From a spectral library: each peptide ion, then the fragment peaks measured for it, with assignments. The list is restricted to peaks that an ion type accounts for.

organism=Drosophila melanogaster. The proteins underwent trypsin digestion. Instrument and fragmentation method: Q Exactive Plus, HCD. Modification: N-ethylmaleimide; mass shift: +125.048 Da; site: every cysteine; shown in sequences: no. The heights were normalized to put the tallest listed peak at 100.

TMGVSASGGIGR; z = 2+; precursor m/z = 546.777
86.097 → 12 = imm L/I, 129.102 → 22 = int GV-CO, 157.097 → 58 = int GV, 175.119 → 6 = y1, 189.069 → 5 = int MG,
205.101 → 66 = a2, 233.096 → 42 = b2, 290.117 → 49 = b3, 361.191 → 21 = a4, 389.185 → 8 = b4,
459.268 → 11 = y5, 537.773 → 4 = prec-H2O++, 617.336 → 22 = y7, 704.369 → 100 = y8, 803.437 → 12 = y9,
860.458 → 94 = y10
Confidence in the match: confident, 99%

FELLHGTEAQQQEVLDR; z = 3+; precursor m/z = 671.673
175.119 → 66 = y1, 249.124 → 31 = a2, 277.119 → 29 = b2, 290.146 → 19 = y2, 308.172 → 100 = int LHG,
372.188 → 20 = b3-H2O, 403.231 → 30 = y3, 421.256 → 40 = int LLHG, 502.299 → 39 = y4, 631.342 → 63 = y5,
759.400 → 54 = y6, 887.459 → 38 = y7, 927.458 → 29 = b8, 998.495 → 46 = b9, 1126.553 → 31 = b10
Confidence in the match: confident, 99%

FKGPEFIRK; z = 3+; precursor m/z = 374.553
84.045 → 8 = imm E-H2O, 84.081 → 34 = imm K-NH3, 86.097 → 66 = imm L/I, 102.055 → 7 = imm E, 120.081 → 91 = imm F,
127.087 → 12 = int GP-CO, 129.102 → 100 = y1-H2O, 130.086 → 8 = y1-NH3, 147.113 → 25 = y1, 155.082 → 11 = int GP,
276.170 → 6 = b2, 282.187 → 14 = y4++, 284.125 → 6 = int GPE, 303.213 → 7 = y2, 395.235 → 12 = y6++,
416.298 → 14 = y3, 423.745 → 72 = y7++, 487.793 → 33 = y8++, 563.367 → 20 = y4, 674.401 → 7 = y5-H2O,
692.408 → 9 = y5, 846.484 → 8 = y7
Confidence in the match: confident, 99%

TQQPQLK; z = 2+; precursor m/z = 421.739
70.066 → 32 = imm P, 74.061 → 54 = a1, 84.045 → 28 = imm Q-NH3, 84.081 → 49 = imm K-NH3, 86.097 → 100 = imm L/I,
101.071 → 31 = imm Q, 129.103 → 58 = y1-H2O, 130.086 → 22 = y1-NH3, 147.113 → 42 = y1, 212.103 → 9 = b2-H2O,
230.114 → 46 = b2, 485.309 → 51 = y4, 596.339 → 30 = y5-NH3, 613.367 → 14 = y5
Confidence in the match: fairly confident, 95%